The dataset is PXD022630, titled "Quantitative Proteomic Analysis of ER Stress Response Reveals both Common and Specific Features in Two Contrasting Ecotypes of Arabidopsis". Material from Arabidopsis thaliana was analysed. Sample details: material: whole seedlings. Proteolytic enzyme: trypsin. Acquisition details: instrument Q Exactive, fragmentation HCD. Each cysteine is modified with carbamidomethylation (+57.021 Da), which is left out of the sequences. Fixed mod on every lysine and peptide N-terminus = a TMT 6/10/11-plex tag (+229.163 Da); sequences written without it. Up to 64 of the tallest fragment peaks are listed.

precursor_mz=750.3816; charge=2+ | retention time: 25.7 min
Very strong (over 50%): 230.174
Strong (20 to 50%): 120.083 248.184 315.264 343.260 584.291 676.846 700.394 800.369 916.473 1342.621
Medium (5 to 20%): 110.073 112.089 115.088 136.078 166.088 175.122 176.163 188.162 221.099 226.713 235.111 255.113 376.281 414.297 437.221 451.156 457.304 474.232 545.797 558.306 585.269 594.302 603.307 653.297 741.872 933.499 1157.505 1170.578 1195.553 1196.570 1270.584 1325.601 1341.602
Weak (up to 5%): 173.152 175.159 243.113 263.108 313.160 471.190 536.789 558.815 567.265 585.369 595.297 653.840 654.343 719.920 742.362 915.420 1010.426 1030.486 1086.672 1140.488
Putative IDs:
1. INQDTDRDFF (secure, 99%)
Elemental formula: C63[13C]4H99N16[15N]O22
Monoisotopic mass: 1498.7255 Da
Error: +15.4 ppm
Intensity explained: 57%
Bond coverage: 8 of 9
Observed mass: 1498.749 Da
Peptide ends: one end was not made by the enzyme
Order not shown by the fragments: T5-D6
Explained peaks: imm. R-NH3 at 112.089, imm. F at 120.083, y1 at 166.088, cleaved tag at 230.174, int DF-CO at 235.111, int NQ at 243.113, int DF at 263.108, y2 at 313.160, a1 at 315.264, b1 at 343.260, b2 at 457.304, b7²⁺ at 536.789, y4-NH3 at 567.265, y4 at 584.291, b3 at 585.369, b8²⁺ at 594.302, b4 at 700.394, precursor-NH3²⁺ at 741.872, precursor-NH3²⁺ M+1 at 742.362, y6 at 800.369, b6 at 916.473, y9-NH3 at 1140.488, y9 at 1157.505, b8-NH3 at 1170.578